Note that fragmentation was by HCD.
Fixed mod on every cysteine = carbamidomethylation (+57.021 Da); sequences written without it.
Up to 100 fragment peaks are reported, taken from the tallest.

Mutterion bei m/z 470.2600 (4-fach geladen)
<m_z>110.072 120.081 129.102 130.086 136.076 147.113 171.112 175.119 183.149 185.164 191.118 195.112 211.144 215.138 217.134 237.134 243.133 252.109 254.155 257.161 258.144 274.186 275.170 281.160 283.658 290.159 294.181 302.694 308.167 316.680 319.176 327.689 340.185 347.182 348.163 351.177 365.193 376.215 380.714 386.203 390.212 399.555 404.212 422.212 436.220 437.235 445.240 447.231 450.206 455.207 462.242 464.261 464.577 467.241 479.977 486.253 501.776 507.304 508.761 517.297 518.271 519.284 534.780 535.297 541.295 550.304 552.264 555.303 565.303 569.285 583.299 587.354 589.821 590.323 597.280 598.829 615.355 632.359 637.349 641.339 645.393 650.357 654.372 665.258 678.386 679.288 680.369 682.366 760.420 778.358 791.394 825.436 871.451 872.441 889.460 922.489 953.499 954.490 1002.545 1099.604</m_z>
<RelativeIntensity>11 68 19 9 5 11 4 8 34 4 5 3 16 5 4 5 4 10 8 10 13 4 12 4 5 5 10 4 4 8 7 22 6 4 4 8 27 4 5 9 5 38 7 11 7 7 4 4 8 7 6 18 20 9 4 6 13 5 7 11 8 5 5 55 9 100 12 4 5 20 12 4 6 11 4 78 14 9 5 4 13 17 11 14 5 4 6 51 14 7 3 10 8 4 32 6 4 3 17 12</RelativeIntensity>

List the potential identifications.
LNHVAFPPLEDKLEQK, near certain, 99%

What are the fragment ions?
110.07 -> imm(H), 120.08 -> imm(F), 129.10 -> y1-H2O, 130.09 -> y1-NH3, 147.11 -> y1, 171.11 -> int(VA), 183.15 -> int(PL-CO), 195.11 -> int(PP), 211.14 -> int(PL), 215.14 -> int(LE-CO), 237.13 -> int(HV), 243.13 -> int(LE), 252.11 -> int(NH), 257.16 -> y2-H2O, 258.14 -> y2-NH3, 275.17 -> y2, 340.19 -> int(PLE), 347.18 -> b3-H2O, 348.16 -> b3-NH3, 351.18 -> int(NHV), 365.19 -> b3, 380.71 -> y6(2+), 386.20 -> y3-H2O, 390.21 -> b7(2+), 399.56 -> y10(3+), 404.21 -> y3, 422.21 -> int(NHVA), 447.23 -> b4-NH3, 464.26 -> b4, 486.25 -> int(LEDK), 501.78 -> y8(2+), 507.30 -> a5, 517.30 -> y4, 518.27 -> b5-NH3, 535.30 -> b5, 541.30 -> y9-H2O(2+), 550.30 -> y9(2+), 552.26 -> int(PPLED), 589.82 -> y10-H2O(2+), 598.83 -> y10(2+), 645.39 -> y5, 654.37 -> a6, 682.37 -> b6, 760.42 -> y6, 871.45 -> y7-H2O, 872.44 -> y7-NH3, 889.46 -> y7, 1002.55 -> y8, 1099.60 -> y9

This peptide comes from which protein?
Signal recognition particle subunit SRP68 (SRP68, Q9UHB9), residues 595 to 610.

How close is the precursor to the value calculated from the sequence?
Calculated m/z: 470.2585; error: +3.3 ppm.